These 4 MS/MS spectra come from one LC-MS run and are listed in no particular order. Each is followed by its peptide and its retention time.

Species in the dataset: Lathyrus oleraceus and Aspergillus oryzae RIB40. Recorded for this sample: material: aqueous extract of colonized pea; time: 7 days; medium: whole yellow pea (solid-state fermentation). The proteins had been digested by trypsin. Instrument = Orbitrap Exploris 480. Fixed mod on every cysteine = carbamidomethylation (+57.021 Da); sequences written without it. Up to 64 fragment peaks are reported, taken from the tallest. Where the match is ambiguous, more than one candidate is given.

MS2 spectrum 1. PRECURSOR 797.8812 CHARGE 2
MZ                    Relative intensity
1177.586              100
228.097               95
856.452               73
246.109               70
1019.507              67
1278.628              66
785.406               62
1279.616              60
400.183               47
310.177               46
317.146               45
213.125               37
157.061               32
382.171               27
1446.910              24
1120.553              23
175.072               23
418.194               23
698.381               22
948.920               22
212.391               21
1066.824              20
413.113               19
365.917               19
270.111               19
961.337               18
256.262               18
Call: SSAATGTYASSTTVYK
Match probability: 0.99
Peak annotations:
310.177 → y2
698.381 → y6
785.406 → y7
856.452 → y8
1019.507 → y9
1120.553 → y10
1177.586 → y11
1278.628 → y12
175.072 → b2
246.109 → b3
317.146 → b4
418.194 → b5
157.061 → b2-H2O
228.097 → b3-H2O
400.183 → b5-H2O
Retention time: 30.8 min

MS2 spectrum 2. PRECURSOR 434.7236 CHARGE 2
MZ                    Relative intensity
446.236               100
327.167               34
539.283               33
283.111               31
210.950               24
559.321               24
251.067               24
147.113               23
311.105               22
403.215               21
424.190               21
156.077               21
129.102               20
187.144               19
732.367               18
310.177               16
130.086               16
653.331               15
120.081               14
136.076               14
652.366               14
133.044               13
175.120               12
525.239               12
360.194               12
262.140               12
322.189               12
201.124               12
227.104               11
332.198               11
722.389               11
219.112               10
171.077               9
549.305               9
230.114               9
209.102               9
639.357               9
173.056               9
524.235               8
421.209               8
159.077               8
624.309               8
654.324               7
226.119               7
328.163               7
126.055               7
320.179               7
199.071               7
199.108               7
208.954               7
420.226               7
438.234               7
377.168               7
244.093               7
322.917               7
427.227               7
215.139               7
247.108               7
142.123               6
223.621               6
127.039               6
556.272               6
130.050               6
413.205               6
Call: ESLTQYK
Match probability: 0.99
Peak annotations:
147.113 → y1
310.177 → y2
438.234 → y3
539.283 → y4
652.366 → y5
129.102 → y1-H2O
130.086 → y1-NH3
420.226 → y3-H2O
421.209 → y3-NH3
199.071 → b2-H2O
413.205 → b4-H2O
136.076 → Y immonium
Retention time: 25.1 min

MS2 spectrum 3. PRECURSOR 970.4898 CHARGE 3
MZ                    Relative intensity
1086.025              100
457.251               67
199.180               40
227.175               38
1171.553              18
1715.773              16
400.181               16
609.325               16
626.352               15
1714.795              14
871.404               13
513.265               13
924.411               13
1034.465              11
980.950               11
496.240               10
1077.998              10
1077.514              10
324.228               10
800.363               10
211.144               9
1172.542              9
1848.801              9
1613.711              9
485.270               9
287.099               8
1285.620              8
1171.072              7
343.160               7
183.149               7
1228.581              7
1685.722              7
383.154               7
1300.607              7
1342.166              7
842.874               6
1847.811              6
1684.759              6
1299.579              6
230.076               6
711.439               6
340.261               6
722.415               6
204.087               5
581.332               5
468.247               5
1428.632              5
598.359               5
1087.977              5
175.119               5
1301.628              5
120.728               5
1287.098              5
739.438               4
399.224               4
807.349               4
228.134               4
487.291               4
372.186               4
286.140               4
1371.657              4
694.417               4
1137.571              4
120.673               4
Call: IILNDGIPIIYAGQEQHYAGGNDPANR
Match probability: 0.99
Peak annotations:
175.119 → y1
457.251 → y4
800.363 → y8
871.404 → y9
1034.465 → y10
1299.579 → y12
1428.632 → y13
1613.711 → y15
807.349 → y15++
1684.759 → y16
842.874 → y16++
1847.811 → y17
924.411 → y17++
980.950 → y18++
1086.025 → y20++
1171.072 → y22++
1228.581 → y23++
1285.620 → y24++
1342.166 → y25++
227.175 → b2
340.261 → b3
626.352 → b6
739.438 → b7
1077.514 → y20-NH3++
609.325 → b6-NH3
722.415 → b7-NH3
199.180 → a2
598.359 → a6
711.439 → a7
183.149 → internal-IP-CO
211.144 → internal-IP
228.134 → internal-LN
230.076 → internal-ND
286.140 → internal-DGI
287.099 → internal-NDG
324.228 → internal-IPI
343.160 → internal-LND
400.181 → internal-LNDG
487.291 → internal-PIIY
1848.801 → y17 isotope
Retention time: 67.7 min

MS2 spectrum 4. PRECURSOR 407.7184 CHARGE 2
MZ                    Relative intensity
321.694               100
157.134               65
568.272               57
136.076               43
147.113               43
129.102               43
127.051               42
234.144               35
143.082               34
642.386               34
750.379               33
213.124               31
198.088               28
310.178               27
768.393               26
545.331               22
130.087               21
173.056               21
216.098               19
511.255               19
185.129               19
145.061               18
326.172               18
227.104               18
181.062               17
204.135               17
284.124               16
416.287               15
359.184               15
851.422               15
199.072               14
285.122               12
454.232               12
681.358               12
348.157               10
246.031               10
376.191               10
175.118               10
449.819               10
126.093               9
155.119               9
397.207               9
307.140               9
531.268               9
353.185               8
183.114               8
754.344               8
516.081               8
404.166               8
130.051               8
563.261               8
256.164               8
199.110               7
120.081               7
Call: GDPEVIGK
Match probability: 0.98
Peak annotations:
147.113 → y1
204.135 → y2
416.287 → y4
545.331 → y5
642.386 → y6
321.694 → y6++
173.056 → b2
129.102 → y1-H2O
130.087 → y1-NH3
145.061 → a2
326.172 → internal-PEV
Retention time: 22.9 min